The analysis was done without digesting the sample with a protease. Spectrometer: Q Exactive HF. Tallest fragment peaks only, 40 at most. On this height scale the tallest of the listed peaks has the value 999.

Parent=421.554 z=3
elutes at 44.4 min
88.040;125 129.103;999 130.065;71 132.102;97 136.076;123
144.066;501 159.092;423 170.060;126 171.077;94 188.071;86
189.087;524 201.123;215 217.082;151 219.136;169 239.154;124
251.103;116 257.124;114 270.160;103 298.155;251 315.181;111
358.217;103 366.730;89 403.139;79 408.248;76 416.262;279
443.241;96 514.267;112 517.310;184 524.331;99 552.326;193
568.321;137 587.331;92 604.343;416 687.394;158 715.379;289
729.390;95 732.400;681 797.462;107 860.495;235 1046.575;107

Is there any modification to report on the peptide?
Nope.

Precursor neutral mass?
Result 1261.640 Da; calc: (m/z − 1.00728) × 3.

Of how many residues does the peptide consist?
Residues: 10.

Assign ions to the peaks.
y1 +L 132.10 | y3 +QR 416.26 | y4 +T 517.31 | y5 +S 604.34 | y6 +Q 732.40 | y7 +K 860.50 | y8 +W 1046.58 | b2 +DT 217.08 | y6-NH3 715.38 | b4-H2O^2 257.12 | a1 88.04 | a2 189.09 | WK internal 315.18 | WKQ internal 443.24 | imm W 159.09

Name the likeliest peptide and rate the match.
DTWKQSTQRL, probability 99%